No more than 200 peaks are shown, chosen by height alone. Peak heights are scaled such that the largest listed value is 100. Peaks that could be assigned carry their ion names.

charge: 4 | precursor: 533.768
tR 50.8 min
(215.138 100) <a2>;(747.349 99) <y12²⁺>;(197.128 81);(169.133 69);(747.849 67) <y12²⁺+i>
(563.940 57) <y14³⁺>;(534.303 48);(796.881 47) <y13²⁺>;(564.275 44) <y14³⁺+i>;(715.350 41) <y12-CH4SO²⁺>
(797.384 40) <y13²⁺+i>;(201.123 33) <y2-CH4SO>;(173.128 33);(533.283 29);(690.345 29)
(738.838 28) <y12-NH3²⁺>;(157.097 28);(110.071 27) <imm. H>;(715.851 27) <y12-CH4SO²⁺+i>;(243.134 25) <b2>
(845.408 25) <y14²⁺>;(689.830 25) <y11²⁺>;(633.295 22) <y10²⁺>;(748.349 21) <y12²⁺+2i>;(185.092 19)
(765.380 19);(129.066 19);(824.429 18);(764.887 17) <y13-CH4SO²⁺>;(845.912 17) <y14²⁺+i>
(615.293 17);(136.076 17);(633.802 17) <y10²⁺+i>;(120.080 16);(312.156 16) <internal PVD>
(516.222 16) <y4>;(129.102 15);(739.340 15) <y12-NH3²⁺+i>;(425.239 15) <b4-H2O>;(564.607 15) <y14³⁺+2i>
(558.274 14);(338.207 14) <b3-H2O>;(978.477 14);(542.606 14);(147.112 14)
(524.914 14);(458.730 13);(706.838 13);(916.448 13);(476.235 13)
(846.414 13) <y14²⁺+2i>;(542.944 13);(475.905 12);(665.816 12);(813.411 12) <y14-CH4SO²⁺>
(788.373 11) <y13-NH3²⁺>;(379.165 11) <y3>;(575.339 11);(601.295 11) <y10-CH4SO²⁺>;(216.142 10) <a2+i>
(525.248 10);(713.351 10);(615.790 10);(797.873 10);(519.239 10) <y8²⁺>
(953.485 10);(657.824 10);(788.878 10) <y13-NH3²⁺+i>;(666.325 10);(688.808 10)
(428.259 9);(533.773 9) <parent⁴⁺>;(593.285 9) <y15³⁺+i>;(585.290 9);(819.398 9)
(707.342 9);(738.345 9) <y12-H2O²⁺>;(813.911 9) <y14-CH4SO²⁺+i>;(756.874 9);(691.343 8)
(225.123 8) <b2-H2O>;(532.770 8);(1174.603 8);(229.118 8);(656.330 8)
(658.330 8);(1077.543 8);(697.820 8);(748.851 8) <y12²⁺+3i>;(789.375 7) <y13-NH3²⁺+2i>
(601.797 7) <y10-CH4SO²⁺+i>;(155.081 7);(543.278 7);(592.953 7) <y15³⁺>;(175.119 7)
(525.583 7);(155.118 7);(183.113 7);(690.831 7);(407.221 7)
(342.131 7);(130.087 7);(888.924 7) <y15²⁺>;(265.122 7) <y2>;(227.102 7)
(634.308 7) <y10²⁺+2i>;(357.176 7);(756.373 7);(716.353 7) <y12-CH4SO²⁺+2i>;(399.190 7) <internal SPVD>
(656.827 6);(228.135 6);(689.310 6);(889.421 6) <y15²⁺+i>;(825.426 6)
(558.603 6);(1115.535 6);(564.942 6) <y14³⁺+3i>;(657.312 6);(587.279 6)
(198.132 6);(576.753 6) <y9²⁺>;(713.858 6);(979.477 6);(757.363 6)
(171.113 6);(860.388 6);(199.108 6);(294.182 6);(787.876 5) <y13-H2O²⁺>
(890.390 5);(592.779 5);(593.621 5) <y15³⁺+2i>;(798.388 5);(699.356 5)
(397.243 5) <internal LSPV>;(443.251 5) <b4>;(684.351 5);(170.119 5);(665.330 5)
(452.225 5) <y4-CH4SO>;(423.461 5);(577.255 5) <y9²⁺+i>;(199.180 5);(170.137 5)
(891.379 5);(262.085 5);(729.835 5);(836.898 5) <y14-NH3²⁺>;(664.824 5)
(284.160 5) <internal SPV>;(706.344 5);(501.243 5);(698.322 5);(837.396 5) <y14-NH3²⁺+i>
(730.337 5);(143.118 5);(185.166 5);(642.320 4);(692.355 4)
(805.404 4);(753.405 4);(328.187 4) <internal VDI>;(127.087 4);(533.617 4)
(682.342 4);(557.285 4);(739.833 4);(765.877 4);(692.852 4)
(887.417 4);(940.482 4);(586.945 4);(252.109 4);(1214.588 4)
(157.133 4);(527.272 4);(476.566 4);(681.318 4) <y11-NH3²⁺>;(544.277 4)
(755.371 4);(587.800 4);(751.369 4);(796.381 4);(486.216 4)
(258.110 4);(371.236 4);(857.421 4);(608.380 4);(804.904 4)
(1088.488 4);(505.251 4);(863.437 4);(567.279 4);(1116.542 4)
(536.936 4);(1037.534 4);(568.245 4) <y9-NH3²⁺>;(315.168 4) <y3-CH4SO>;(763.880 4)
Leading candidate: EILSPVDIIDRNNHHNM(+15.99)V (firm)
Mods: oxidation on M17
Molecular formula: C90H146N28O30S
Share of listed intensity explained: 48%
Bonds covered: 12 of 17
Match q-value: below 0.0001
Protein's organism: Mus musculus
Observed mass: 2131.043 Da
Order not fixed by the main ion series: E1-I2, R11-H14, M17-V18

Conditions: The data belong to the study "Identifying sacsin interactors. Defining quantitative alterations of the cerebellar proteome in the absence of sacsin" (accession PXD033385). Organisms in this study: Homo sapiens and Mus musculus. Conditions of this sample: strain: C57BL/6; material: cerebellum; genotype: Sacs knockout; extract: whole tissue lysate (8 M urea); method: Orbitrap Exploris 480. The digesting enzyme was trypsin. Precursors were fragmented using HCD.